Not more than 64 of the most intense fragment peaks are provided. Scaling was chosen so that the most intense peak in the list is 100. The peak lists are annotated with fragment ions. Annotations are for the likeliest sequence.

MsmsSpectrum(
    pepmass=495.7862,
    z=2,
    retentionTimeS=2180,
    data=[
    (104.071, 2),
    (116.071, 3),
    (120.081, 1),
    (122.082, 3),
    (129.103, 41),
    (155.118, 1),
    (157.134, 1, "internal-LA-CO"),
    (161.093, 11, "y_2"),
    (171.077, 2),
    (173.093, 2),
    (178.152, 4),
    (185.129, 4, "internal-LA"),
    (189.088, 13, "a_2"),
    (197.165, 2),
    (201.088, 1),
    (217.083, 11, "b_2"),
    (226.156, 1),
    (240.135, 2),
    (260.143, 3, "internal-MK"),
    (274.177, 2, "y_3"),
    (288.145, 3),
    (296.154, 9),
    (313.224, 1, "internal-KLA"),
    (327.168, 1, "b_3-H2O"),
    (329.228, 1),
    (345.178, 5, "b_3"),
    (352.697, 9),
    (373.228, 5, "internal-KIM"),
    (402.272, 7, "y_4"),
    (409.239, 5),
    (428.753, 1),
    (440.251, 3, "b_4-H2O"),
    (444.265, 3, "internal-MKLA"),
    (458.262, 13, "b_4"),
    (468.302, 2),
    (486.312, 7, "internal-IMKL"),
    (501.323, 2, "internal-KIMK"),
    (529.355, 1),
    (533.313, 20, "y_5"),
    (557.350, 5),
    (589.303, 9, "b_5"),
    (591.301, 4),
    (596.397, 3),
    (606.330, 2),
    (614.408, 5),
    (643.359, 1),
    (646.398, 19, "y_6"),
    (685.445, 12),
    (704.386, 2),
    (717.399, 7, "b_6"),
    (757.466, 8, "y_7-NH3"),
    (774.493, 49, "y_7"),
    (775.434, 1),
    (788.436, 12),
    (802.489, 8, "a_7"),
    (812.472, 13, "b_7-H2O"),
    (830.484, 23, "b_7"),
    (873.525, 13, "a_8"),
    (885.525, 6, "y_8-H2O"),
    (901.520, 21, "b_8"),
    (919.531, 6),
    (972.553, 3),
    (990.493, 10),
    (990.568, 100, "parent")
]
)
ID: SEKIMKLAA
Assignment confidence: near certain
Could also be: nothing close
Mods: none
Monoisotopic mass: 989.5580 Da
Mass error: -0.1 ppm
Intensity explained: 70%
Cleavages seen: 7 of 8
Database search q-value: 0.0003
Organism: Homo sapiens
Measured neutral mass: 989.558 Da
Stretches of unproven order: S1-E2

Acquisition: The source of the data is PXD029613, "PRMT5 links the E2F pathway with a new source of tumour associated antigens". Taxon: Homo sapiens. Immunopeptidomics of HLA class I peptides from HCT116 colon cancer cells treated with the PRMT5 inhibitor T1-44 or DMSO vehicle. The aim is to find retained-intron-derived peptides presented on MHC class I after PRMT5 inhibition. Experimental condition: strain: HCT116; material: colon cancer cells. Digestion protocol: none (no protease). Acquired on Orbitrap Fusion Lumos.